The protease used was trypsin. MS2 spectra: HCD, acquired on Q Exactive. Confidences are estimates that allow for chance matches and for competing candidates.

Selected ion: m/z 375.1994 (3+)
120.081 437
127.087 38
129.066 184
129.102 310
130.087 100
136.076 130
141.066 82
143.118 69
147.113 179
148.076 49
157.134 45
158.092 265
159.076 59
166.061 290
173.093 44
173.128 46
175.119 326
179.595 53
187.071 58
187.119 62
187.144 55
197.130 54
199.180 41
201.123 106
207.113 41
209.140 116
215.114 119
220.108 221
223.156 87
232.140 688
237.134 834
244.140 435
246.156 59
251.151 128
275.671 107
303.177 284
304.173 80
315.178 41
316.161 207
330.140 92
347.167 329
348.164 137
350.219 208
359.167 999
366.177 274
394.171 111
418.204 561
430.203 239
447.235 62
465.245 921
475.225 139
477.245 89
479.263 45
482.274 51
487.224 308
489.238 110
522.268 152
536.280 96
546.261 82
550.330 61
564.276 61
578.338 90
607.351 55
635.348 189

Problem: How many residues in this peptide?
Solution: Peptide length = 11 residues.

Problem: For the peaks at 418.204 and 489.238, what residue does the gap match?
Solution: The separation is 71.034, consistent with alanine (A) at residue mass 71.037.

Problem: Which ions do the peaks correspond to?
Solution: 246.156 -> y2 +RA | 303.177 -> y3 +G | 418.204 -> y4 +D | 489.238 -> y5 +A | 546.261 -> y6 +G | 237.134 -> b2 +VH | 350.219 -> b3 +I | 465.245 -> b4 +D | 635.348 -> b6 +IG | 447.235 -> b4-H2O | 209.140 -> a2 | 607.351 -> a6 | 366.177 -> int(HID) | 479.263 -> int(HIDI)

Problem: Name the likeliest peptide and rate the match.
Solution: VHIDIGADGRA
Est. probability: 99%
Runners-up: none found

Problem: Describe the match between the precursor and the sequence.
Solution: Computed m/z 375.2000, giving -1.6 ppm error.

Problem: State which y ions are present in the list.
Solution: y2, y3, y4, y5 and y6.